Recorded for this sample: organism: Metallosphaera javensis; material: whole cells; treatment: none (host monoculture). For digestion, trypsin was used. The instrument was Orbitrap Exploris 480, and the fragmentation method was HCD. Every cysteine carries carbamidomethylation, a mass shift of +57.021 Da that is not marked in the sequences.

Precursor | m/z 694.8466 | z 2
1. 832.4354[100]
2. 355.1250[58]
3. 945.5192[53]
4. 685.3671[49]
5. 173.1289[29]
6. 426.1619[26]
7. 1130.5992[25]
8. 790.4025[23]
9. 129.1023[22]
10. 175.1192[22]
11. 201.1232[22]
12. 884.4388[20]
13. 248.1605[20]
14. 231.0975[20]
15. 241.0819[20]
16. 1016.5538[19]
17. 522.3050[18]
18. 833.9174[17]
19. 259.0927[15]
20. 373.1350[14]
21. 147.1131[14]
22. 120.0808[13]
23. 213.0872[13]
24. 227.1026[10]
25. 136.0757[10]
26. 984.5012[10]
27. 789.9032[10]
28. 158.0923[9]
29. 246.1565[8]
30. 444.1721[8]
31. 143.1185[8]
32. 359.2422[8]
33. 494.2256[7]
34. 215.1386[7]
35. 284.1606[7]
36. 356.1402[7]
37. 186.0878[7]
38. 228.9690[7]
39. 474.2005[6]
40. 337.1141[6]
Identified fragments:
175.1192,y1 +R
246.1565,y2 +A
359.2422,y3 +L
522.3050,y4 +Y
685.3671,y5 +Y
832.4354,y6 +F
945.5192,y7 +L
1016.5538,y8 +A
1130.5992,y9 +N
259.0927,b2 +EE
373.1350,b3 +N
444.1721,b4 +A
158.0923,y1-17
241.0819,b2-18
355.1250,b3-18
426.1619,b4-18
231.0975,a2
186.0878,int NA
474.2005,int FYY
120.0808,Imm-F
136.0757,Imm-Y
Leading candidate: EENALFYYLAR
Probability correct: 99%
Other possibilities: nothing close
Calculated mass: 1387.6772 Da
Precursor error: +1.0 ppm
Matched intensity: 66%
Cleavages seen: 9 of 10
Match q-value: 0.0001
Residues the ladder does not order: none